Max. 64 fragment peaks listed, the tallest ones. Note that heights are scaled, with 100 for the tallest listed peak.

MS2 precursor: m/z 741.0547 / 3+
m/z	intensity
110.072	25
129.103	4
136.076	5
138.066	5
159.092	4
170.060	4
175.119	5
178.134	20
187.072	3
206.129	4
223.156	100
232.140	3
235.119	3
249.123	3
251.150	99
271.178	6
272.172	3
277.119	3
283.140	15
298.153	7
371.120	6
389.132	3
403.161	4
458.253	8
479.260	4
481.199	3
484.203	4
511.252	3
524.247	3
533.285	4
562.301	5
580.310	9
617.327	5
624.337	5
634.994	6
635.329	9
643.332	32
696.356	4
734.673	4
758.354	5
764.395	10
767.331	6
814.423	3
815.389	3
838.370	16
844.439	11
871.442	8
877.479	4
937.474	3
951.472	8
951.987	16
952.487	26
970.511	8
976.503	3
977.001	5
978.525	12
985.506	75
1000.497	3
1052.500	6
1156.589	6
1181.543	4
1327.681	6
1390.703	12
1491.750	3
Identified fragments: 110.072 -> Imm-H | 159.092 -> Imm-W | 175.119 -> y(1) | 223.156 -> a(2) | 235.119 -> int(PH) | 251.150 -> b(2) | 283.140 -> int(PGQ) | 458.253 -> y(3) | 479.260 -> int(PGQPV) | 533.285 -> b(5) | 580.310 -> int(PGQPVT) | 643.332 -> y(5) | 758.354 -> y(6) | 844.439 -> y(14)^2 | 871.442 -> y(7) | 970.511 -> y(8) | 976.503 -> y(17)-H2O^2 | 977.001 -> y(17)-NH3^2 | 985.506 -> y(17)^2 | 1156.589 -> y(9) | 1390.703 -> y(11) | 1491.750 -> y(12)
Possible identities:
* HIPGQPVTPHWVLDGQPWR selected as M+1, 0.90
PTMs: none | Monoisotopic mass: 2219.1388 Da | Cleavages seen: 11 of 18 | Source protein: Disintegrin and metalloproteinase domain-containing protein 33 (ADAM33, Q9BZ11) | Residues: 34-52 | Protein's organism: Homo sapiens | Order not fixed by the main ion series: H1-I2, P3-Q5, P6-V7, P9-H10, G15-Q16, P17-W18

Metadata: Species of origin: Homo sapiens. Fragmentation was carried out by HCD.